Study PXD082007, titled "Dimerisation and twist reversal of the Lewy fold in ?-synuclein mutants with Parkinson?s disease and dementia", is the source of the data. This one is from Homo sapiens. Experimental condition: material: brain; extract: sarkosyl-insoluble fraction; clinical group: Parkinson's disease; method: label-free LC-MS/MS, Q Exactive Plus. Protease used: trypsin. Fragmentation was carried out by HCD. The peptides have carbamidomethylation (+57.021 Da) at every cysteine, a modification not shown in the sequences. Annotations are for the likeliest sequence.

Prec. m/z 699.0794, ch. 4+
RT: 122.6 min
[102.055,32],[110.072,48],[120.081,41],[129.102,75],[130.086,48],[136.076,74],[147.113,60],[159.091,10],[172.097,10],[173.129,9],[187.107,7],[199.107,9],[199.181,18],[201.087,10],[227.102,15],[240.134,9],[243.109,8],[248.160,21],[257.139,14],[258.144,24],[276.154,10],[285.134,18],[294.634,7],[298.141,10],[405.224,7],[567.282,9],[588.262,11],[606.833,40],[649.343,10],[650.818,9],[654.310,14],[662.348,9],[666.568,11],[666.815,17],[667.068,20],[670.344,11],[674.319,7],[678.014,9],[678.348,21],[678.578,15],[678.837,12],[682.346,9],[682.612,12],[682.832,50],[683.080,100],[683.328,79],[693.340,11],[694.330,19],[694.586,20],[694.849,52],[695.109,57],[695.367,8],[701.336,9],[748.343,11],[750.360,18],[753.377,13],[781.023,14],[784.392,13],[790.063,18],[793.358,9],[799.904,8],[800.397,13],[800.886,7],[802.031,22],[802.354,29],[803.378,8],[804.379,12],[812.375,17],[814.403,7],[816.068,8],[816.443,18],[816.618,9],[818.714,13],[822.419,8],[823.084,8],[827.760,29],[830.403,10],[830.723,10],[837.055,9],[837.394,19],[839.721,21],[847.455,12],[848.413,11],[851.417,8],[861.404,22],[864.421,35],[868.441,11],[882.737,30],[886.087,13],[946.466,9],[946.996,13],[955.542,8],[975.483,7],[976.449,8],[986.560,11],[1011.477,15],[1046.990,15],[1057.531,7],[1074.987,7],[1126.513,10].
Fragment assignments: 147.113: y1 +K, 248.160: y2 +T, 682.346: y6, 654.310: y11++, 812.375: y13++ +CR, 1046.990: y17++, 837.055: y21+++, 886.087: y22+++ +F, 285.134: b2 +HF, 588.262: b5 +VGM[Oxidation], 294.634: b5++, 701.336: b6 +L, 129.102: y1-H2O, 130.086: y1-NH3, 803.378: y13-H2O++, 683.328: b6-H2O, 1126.513: b19-H2O++, 257.139: a2, 683.080: precursor-CH4SO++++, 694.586: precursor-H2O++++, 102.055: imm. E, 110.072: imm. H, 120.081: imm. F, 136.076: imm. Y, 837.394: y21+++ isotope
Matches:
- HFVGM[Oxidation]LPEKDCRYALYDASFETK, fairly high, 90%
Modifications: oxidation on M5; Elemental formula: C125H185N31O38S2; Theoretical neutral mass: 2792.2938 Da; Precursor error: -1.9 ppm; Matched intensity: 41%; Protein match: Destrin (DSTN, P60981); Location: 70-92; Species: Homo sapiens; Observed mass: 2792.288 Da